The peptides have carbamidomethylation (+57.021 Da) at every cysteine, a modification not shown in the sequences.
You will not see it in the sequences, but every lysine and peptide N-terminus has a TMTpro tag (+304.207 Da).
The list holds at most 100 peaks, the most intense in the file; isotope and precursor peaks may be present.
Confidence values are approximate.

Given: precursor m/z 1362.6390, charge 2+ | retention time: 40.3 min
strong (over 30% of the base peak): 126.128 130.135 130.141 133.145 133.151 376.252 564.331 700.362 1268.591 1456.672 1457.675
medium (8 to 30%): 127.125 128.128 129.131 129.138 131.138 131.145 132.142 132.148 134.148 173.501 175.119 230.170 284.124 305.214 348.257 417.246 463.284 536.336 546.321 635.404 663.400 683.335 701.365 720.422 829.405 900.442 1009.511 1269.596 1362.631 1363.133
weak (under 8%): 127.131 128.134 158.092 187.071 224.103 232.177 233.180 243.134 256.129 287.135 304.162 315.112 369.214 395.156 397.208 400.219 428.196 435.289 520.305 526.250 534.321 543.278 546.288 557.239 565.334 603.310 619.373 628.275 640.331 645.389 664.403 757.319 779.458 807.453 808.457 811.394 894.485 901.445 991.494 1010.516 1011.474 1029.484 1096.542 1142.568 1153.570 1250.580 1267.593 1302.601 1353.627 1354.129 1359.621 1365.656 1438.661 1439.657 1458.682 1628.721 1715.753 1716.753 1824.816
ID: ASTVGSSDSGDPGCLEAEPGELER
Confidence: 0.99
Elemental formula: C104[13C]7H179N29[15N]2O46S | Theoretical neutral mass: 2723.2517 Da | Explained intensity: 95% | Cleavages seen: 23 of 23 | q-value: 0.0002 | From protein: Myosin phosphatase Rho-interacting protein (Mprip, Q9ERE6) | Position in protein: 563-586 | Observed mass: 2723.263 Da | Order taken from the database: none
Assignments: 175.12 [y1] | 304.16 [y2] | 417.25 [y3] | 546.29 [y4] | 603.31 [y5] | 700.36 [y6] | 829.41 [y7] | 900.44 [y8] | 1029.48 [y9] | 1142.57 [y10] | 1302.60 [y11] | 1359.62 [y12] | 1456.67 [y13] | 1628.72 [y15] | 1715.75 [y16] | 376.25 [b1] | 463.28 [b2] | 564.33 [b3] | 663.40 [b4] | 720.42 [b5] | 807.45 [b6] | 894.49 [b7] | 1009.51 [b8] | 1096.54 [b9] | 1153.57 [b10] | 1268.59 [b11] | 1365.66 [b12] | 1824.82 [b16] | 158.09 [y1-NH3] | 287.14 [y2-NH3] | 400.22 [y3-NH3] | 683.34 [y6-NH3] | 811.39 [y7-H2O] | 1011.47 [y9-H2O] | 1438.66 [y13-H2O] | 1439.66 [y13-NH3] | 546.32 [b3-H2O] | 645.39 [b4-H2O] | 991.49 [b8-H2O] | 1250.58 [b11-H2O] | 348.26 [a1] | 435.29 [a2] | 536.34 [a3] | 635.40 [a4] | 779.46 [a6] | 1353.63 [precursor-H2O^2+] | 1362.63 [precursor^2+] | 187.07 [GE internal] | 243.13 [LE internal] | 284.12 [EPG internal] | 315.11 [PGC internal] | 397.21 [PGEL internal] | 428.20 [PGCL internal] | 526.25 [PGELE internal] | 557.24 [PGCLE internal] | 628.28 [PGCLEA internal] | 305.21 [cleaved tag] | 126.13 [reporter ion] | 127.13 [reporter ion] | 127.13 [reporter ion] | 128.13 [reporter ion] | 128.13 [reporter ion] | 129.13 [reporter ion] | 129.14 [reporter ion] | 130.14 [reporter ion] | 130.14 [reporter ion] | 131.14 [reporter ion] | 131.15 [reporter ion] | 132.14 [reporter ion] | 132.15 [reporter ion] | 133.15 [reporter ion] | 133.15 [reporter ion] | 134.15 [reporter ion] | 565.33 [b3 isotope] | 664.40 [b4 isotope] | 701.37 [y6 isotope] | 808.46 [b6 isotope] | 901.45 [y8 isotope] | 1010.52 [b8 isotope] | 1269.60 [b11 isotope] | 1354.13 [precursor-H2O^2+ isotope] | 1363.13 [precursor^2+ isotope] | 1457.68 [y13 isotope] | 1458.68 [y13 2nd isotope] | 1716.75 [y16 isotope]

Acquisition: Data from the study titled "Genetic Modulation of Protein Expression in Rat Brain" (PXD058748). Sampled organism(s): Rattus norvegicus. Recorded for this sample: material: whole brain. Digestion protease: trypsin. Note that the data were acquired on Orbitrap Fusion with HCD fragmentation.